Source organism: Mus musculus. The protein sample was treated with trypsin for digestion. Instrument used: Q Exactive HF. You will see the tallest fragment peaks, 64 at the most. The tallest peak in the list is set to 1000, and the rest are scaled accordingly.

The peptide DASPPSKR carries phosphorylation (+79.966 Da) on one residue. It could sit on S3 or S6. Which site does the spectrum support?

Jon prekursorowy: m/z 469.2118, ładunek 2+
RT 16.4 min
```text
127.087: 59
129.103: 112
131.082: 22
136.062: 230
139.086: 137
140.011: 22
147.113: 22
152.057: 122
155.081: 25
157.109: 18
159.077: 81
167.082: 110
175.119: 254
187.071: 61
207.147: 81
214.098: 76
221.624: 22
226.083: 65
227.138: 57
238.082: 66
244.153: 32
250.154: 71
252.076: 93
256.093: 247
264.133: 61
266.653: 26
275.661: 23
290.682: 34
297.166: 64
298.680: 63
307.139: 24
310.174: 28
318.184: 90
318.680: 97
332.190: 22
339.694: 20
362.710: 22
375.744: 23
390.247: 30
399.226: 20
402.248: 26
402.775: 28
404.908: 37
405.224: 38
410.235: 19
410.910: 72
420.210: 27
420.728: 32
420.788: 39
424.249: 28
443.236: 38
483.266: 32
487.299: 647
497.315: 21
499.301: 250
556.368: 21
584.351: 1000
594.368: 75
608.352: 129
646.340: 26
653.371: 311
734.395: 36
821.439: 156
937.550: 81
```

Site: S3. Peptide: DAS[Phospho]PPSKR. Fits S3, not S6: y4++ at 244.153, y4 at 487.299 and y5 at 584.351.

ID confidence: 0.99
Assigned peaks:
584.351 → y5
487.299 → y4
653.371 → y6-H3PO4
175.119 → y1
256.093 → b3-H3PO4
159.077 → a2
187.071 → b2
244.153 → y4++
390.247 → y3
362.710 → y7-H3PO4++
157.109 → y1-H2O